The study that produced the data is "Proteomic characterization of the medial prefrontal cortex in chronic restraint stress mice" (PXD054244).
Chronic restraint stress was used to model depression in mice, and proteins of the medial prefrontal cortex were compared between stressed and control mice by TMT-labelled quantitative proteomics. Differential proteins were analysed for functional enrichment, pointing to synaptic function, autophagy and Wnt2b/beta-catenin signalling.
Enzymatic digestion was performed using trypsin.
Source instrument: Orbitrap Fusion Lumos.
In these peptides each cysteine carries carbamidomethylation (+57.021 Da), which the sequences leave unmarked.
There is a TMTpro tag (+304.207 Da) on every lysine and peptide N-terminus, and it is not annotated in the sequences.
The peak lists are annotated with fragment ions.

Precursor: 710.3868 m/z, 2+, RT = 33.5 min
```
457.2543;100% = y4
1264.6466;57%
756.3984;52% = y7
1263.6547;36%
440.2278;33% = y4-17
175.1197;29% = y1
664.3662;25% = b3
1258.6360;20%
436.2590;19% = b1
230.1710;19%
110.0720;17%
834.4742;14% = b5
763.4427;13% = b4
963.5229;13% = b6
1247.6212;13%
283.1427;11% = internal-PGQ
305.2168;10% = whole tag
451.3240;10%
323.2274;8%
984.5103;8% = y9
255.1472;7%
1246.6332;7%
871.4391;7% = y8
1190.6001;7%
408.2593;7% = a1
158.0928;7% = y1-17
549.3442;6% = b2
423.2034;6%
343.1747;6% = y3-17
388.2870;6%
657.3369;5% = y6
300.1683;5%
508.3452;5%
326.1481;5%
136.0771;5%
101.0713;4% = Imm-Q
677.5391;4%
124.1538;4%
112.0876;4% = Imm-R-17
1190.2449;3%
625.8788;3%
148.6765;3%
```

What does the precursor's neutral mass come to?
Applying (m/z − 1.00728) × 2 yields 1418.759 Da.

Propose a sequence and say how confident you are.
MIDVAEPGQR (almost certain)

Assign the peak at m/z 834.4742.
m/z 834.4742: b5, the first 5 residues (MIDVA), charge 1+.

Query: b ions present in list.
b1, b2, b3, b4, b5 and b6.